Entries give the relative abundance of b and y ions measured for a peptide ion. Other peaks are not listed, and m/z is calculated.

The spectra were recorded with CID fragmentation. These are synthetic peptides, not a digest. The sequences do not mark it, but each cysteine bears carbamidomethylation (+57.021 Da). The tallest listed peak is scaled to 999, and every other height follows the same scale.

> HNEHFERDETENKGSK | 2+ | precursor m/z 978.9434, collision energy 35
(291.166 : 125) [y3]
(381.152 : 31) [b3]
(419.261 : 52) [y4]
(533.304 : 83) [y5]
(582.286 : 31) [y10^2]
(597.750 : 125) [b9^2]
(662.347 : 156) [y6]
(665.279 : 31) [b5]
(712.795 : 31) [b11^2]
(720.342 : 52) [y12^2]
(763.394 : 291) [y7]
(769.816 : 94) [b12^2]
(788.871 : 31) [y13^2]
(794.322 : 94) [b6]
(833.864 : 999) [b13^2]
(892.437 : 219) [y8]
(905.891 : 645) [b15^2]
(950.423 : 94) [b7]
(1007.464 : 73) [y9]
(1065.450 : 656) [b8]
(1163.565 : 208) [y10]
(1194.492 : 229) [b9]
(1292.608 : 42) [y11]
(1424.583 : 312) [b11]
(1538.625 : 42) [b12]
(1576.735 : 125) [y13]
(1666.720 : 354) [b13]
(1723.742 : 31) [b14]

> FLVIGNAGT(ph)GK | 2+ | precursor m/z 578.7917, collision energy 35
(204.134 : 60) [y2]
(257.107 : 20) [y5^2]
(261.160 : 659) [b2]
(314.129 : 30) [y6^2]
(342.639 : 60) [y7^2]
(360.228 : 639) [b3]
(385.148 : 150) [y3]
(399.181 : 70) [y8^2]
(442.170 : 140) [y4]
(448.716 : 290) [y9^2]
(473.312 : 370) [b4]
(505.258 : 140) [y10^2]
(513.207 : 150) [y5]
(530.334 : 659) [b5]
(627.250 : 200) [y6]
(644.377 : 40) [b6]
(684.271 : 999) [y7]
(715.414 : 110) [b7]
(772.435 : 50) [b8]
(797.355 : 999) [y8]
(896.424 : 869) [y9]
(953.449 : 30) [b9]
(1009.508 : 80) [y10]
(1010.471 : 80) [b10]

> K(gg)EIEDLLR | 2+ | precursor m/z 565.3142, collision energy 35
(175.119 : 60) [y1]
(288.203 : 80) [y2]
(372.188 : 230) [b2]
(401.287 : 310) [y3]
(485.272 : 270) [b3]
(516.314 : 210) [y4]
(614.314 : 70) [b4]
(645.357 : 430) [y5]
(729.341 : 160) [b5]
(758.441 : 999) [y6]
(842.425 : 60) [b6]
(887.483 : 140) [y7]
(955.509 : 110) [b7]

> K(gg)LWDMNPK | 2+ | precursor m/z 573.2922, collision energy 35
(244.166 : 110) [y2]
(245.128 : 10) [y4^2]
(329.171 : 20) [b4^2]
(356.229 : 300) [b2]
(358.208 : 80) [y3]
(489.249 : 370) [y4]
(500.239 : 20) [b7^2]
(542.309 : 230) [b3]
(604.276 : 230) [y5]
(657.336 : 210) [b4]
(788.376 : 50) [b5]
(790.355 : 999) [y6]
(902.419 : 150) [b6]
(903.439 : 120) [y7]
(999.472 : 10) [b7]

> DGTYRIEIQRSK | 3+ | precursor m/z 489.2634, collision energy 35
(173.056 : 95) [b2]
(274.103 : 95) [b3]
(316.198 : 619) [y5^2]
(380.719 : 95) [y6^2]
(390.246 : 143) [y3]
(418.201 : 190) [b7^2]
(437.167 : 48) [b4]
(474.743 : 238) [b8^2]
(515.312 : 190) [y8^2]
(518.305 : 523) [y4]
(593.268 : 143) [b5]
(596.844 : 999) [y9^2]
(616.823 : 95) [b10^2]
(631.389 : 381) [y5]
(647.367 : 619) [y10^2]
(660.339 : 285) [b11^2]
(675.878 : 238) [y11^2]
(706.352 : 95) [b6]
(760.431 : 95) [y6]
(835.394 : 238) [b7]

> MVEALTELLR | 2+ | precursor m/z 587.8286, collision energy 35
(175.119 : 70) [y1]
(231.116 : 280) [b2]
(288.203 : 260) [y2]
(316.192 : 40) [y5^2]
(360.159 : 180) [b3]
(372.734 : 30) [y6^2]
(401.287 : 160) [y3]
(408.253 : 20) [y7^2]
(431.196 : 200) [b4]
(472.774 : 280) [y8^2]
(522.308 : 90) [y9^2]
(530.330 : 390) [y4]
(544.280 : 609) [b5]
(631.377 : 889) [y5]
(645.328 : 140) [b6]
(744.461 : 350) [y6]
(774.370 : 130) [b7]
(815.499 : 460) [y7]
(887.454 : 190) [b8]
(944.541 : 999) [y8]
(1000.538 : 250) [b9]
(1043.609 : 40) [y9]

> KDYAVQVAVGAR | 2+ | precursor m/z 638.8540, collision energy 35
(244.129 : 140) [b2]
(246.156 : 20) [y2]
(286.679 : 20) [y6^2]
(303.178 : 150) [y3]
(350.709 : 60) [y7^2]
(402.246 : 150) [y4]
(407.193 : 90) [b3]
(438.235 : 10) [b8^2]
(473.283 : 430) [y5]
(478.230 : 120) [b4]
(572.352 : 400) [y6]
(577.298 : 280) [b5]
(700.410 : 999) [y7]
(705.357 : 80) [b6]
(799.478 : 639) [y8]
(804.425 : 140) [b7]
(870.516 : 420) [y9]
(875.462 : 80) [b8]
(974.531 : 140) [b9]
(1031.552 : 20) [b10]
(1033.579 : 480) [y10]
(1102.589 : 40) [b11]
(1148.606 : 649) [y11]

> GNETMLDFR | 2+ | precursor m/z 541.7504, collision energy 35
(172.072 : 40) [b2]
(175.119 : 10) [y1]
(301.114 : 80) [b3]
(322.187 : 260) [y2]
(402.162 : 80) [b4]
(437.214 : 280) [y3]
(456.218 : 40) [y7^2]
(513.240 : 50) [y8^2]
(533.202 : 999) [b5]
(550.298 : 290) [y4]
(646.286 : 110) [b6]
(681.339 : 280) [y5]
(761.313 : 90) [b7]
(782.387 : 300) [y6]
(908.382 : 30) [b8]
(911.429 : 120) [y7]

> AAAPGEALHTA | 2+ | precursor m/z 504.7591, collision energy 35
(214.119 : 100) [b3]
(328.162 : 40) [y3]
(398.203 : 999) [y8^2]
(433.722 : 519) [y9^2]
(441.246 : 20) [y4]
(460.235 : 60) [b10^2]
(469.241 : 20) [y10^2]
(497.235 : 10) [b6]
(512.283 : 20) [y5]
(568.273 : 20) [b7]
(681.357 : 40) [b8]
(698.347 : 30) [y7]
(795.400 : 370) [y8]
(818.416 : 10) [b9]
(866.437 : 30) [y9]

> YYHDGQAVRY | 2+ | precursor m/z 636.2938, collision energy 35
(327.134 : 10) [b2]
(338.182 : 60) [y2]
(382.654 : 20) [b6^2]
(437.251 : 30) [y3]
(464.193 : 170) [b3]
(473.230 : 999) [y8^2]
(508.288 : 60) [y4]
(545.757 : 110) [b9^2]
(554.762 : 90) [y9^2]
(579.220 : 80) [b4]
(693.368 : 210) [y6]
(764.300 : 30) [b6]
(808.395 : 220) [y7]
(835.337 : 20) [b7]
(934.405 : 40) [b8]
(945.454 : 110) [y8]

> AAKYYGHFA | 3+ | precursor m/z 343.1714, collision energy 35
(143.081 : 40) [b2]
(237.123 : 30) [y2]
(271.176 : 20) [b3]
(297.637 : 40) [y5^2]
(299.155 : 30) [b5^2]
(327.666 : 40) [b6^2]
(396.195 : 90) [b7^2]
(431.204 : 130) [y4]
(434.240 : 60) [b4]
(443.216 : 480) [y7^2]
(469.730 : 40) [b8^2]
(478.735 : 999) [y8^2]
(594.267 : 20) [y5]
(757.330 : 20) [y6]

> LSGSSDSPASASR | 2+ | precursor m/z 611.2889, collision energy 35
(201.123 : 90) [b2]
(258.145 : 26) [b3]
(262.151 : 115) [y2]
(333.188 : 141) [y3]
(345.177 : 102) [b4]
(420.220 : 192) [y4]
(432.209 : 51) [b5]
(439.204 : 26) [y9^2]
(482.720 : 38) [y10^2]
(491.257 : 51) [y5]
(511.231 : 410) [y11^2]
(547.236 : 256) [b6]
(554.747 : 448) [y12^2]
(588.310 : 999) [y6]
(634.268 : 141) [b7]
(675.342 : 704) [y7]
(790.369 : 538) [y8]
(802.358 : 64) [b9]
(877.401 : 602) [y9]
(889.390 : 51) [b10]
(960.427 : 77) [b11]
(964.433 : 166) [y10]
(1021.454 : 448) [y11]
(1047.459 : 26) [b12]
(1108.487 : 77) [y12]